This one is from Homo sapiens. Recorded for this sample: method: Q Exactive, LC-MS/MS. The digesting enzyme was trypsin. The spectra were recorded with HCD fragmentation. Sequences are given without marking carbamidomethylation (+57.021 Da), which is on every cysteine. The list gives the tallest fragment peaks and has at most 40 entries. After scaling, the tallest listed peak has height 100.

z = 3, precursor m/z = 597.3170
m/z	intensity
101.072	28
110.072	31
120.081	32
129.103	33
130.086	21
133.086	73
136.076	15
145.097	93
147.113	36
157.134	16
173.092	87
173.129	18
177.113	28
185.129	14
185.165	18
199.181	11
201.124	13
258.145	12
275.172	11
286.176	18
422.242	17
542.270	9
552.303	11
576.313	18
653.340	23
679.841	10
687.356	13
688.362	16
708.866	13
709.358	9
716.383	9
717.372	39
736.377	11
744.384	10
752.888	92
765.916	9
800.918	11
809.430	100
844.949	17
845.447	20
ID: TALAQIFRSDGAHFQK, 0.99
Mods: none | Formula: C80H124N24O23 | Calculated mass: 1788.9271 Da | Share of listed intensity explained: 72% | Cleavages seen: 9 of 15 | Precursor neutral mass: 1788.929 Da | Order taken from the database: I6-D10, G11-H13
Interpreted peaks: Imm-Q 101.072 | Imm-H 110.072 | Imm-F 120.081 | y1-H2O 129.103 | y1-NH3 130.086 | a2 145.097 | y1 147.113 | internal AL-CO 157.134 | b2 173.092 | internal AL 185.129 | y2-NH3 258.145 | y2 275.172 | b3 286.176 | y3 422.242 | y4-NH3 542.270 | y11^2+ 653.340 | y6 687.356 | y12^2+ 717.372 | y13^2+ 752.888 | y14-NH3^2+ 800.918 | y14^2+ 809.430 | y15^2+ 844.949 | y15^2+ isotope 845.447